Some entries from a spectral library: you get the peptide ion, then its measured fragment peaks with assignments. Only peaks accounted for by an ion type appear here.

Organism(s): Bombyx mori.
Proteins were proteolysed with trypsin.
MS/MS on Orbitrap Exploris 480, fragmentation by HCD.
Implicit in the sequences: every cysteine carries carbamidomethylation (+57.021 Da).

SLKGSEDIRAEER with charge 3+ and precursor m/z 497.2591
158.093;5 y(1)-NH3
173.129;68 a(2)
175.120;34 y(1)
201.124;8 b(2)
270.193;5 int IR
304.162;23 y(2)
387.218;100 y(6) 2+
430.553;7 y(11) 3+
504.242;10 y(4)
552.768;6 y(9) 2+
581.281;80 y(10) 2+
636.317;4 y(11)-H2O 2+
636.815;6 y(11)-NH3 2+
643.314;7 y(5)-NH3
645.328;63 y(11) 2+
717.348;10 b(7)
Match probability: 0.99

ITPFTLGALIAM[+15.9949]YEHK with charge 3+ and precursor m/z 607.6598
171.113;8 int LG
187.145;100 a(2)
215.140;52 b(2)
217.134;73 int PF-CO
242.151;11 int LGA
245.129;41 int PF
249.124;9 int FT
266.162;9 y(2)-H2O
272.163;7 int TLG
284.173;27 y(2)
328.166;23 int TPF-H2O
343.198;9 int TLGA
346.177;44 int TPF
355.235;6 int LGAL
397.682;13 y(6) 2+
441.252;8 b(4)-H2O
454.223;9 y(7) 2+
459.263;7 b(4)
516.286;8 int PFTLG
536.282;10 y(14) 3+
574.791;11 y(10) 2+
576.278;20 y(4)
587.320;33 int PFTLGA
631.337;7 y(11) 2+
659.320;11 y(5)-CH4SO
681.862;6 y(12) 2+
723.313;24 y(5)
730.351;32 y(6)-CH4SO
755.395;10 y(13) 2+
794.353;79 y(6)
843.445;16 y(7)-CH4SO
907.439;38 y(7)
1020.517;22 y(8)
1084.579;22 y(10)-CH4SO
1091.557;10 y(9)
1148.579;34 y(10)
1197.662;7 y(11)-CH4SO
1261.671;9 y(11)
1298.712;7 y(12)-CH4SO
1362.717;9 y(12)
Match probability: 0.99